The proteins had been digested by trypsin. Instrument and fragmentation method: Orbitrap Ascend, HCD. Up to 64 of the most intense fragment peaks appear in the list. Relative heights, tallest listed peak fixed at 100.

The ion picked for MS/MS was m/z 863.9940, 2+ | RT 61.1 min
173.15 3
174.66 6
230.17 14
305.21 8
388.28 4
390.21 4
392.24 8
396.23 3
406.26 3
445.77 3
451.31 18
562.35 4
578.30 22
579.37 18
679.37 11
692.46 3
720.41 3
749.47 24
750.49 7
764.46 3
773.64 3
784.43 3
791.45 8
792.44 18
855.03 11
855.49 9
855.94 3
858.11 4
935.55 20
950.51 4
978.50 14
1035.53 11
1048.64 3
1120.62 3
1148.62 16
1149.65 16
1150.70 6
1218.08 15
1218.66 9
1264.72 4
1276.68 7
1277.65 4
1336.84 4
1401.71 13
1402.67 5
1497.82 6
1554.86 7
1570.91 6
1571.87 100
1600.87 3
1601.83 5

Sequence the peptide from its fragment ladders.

The precursor's neutral mass is 1725.973 Da, given m/z 863.9940 and charge 2+.

Beginning at water plus a proton (19.018), read the y ions from the C-terminus:
y1 451.31: +432.29 = K(+304.21)
y2 579.37: +128.06 = Q
y3 692.46: +113.09 = L/I
y4 749.47: +57.01 = G
y5 935.55: +186.08 = W
y6 1048.64: +113.09 = L/I
y8 1264.72: +216.08 = a gap that may be D + T, or E + S (this step gives no order)
End of the y ladder to MH+: 462.26 = a gap that may be A + S, or G + T, after taking off the terminal +304.21 (this step gives no order)

Stepping through the b ions from the N-terminus, beginning from a proton (1.007):
b1 392.24: +391.23 = S with the terminal +304.21
b? 578.30: +186.06 = a gap that may be W, or A + D, or E + G (this step gives no order)
b? 792.44: +214.14 = a gap that may be L/I + T (this step gives no order)
b? 1035.53: +243.09 = a gap that may be D + Q, or E + N, or G + W (this step gives no order)
b? 1148.62: +113.09 = L/I
b? 1276.68: +128.06 = Q
MH+ minus water minus the last b ion: 432.29 = K(+304.21)

The complement of y 1264.72 lies 71.03 from b 392.24: A
The complement of y 1264.72 lies 115.03 from b 578.30: D
The complement of y 1048.64 lies 101.05 from b 578.30: T

[+304.2071]-SADTLWGIQK[+304.2071] matches; calculated mass 1725.991 Da. The mass differences alone cannot distinguish L from I.

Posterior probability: 0.99
Assignments: y4 (749.47), b3 (578.30), y5 (935.55), y2 (579.37), b5 (792.44), y1 (451.31), b8 (1148.62), b6 (978.50), b7 (1035.53), precursor-NH3++ (855.49), intact tag (305.21), b1 (392.24), b9 (1276.68), y2-NH3 (562.35), y8 (1264.72), y6 (1048.64), y3 (692.46), a8 (1120.62)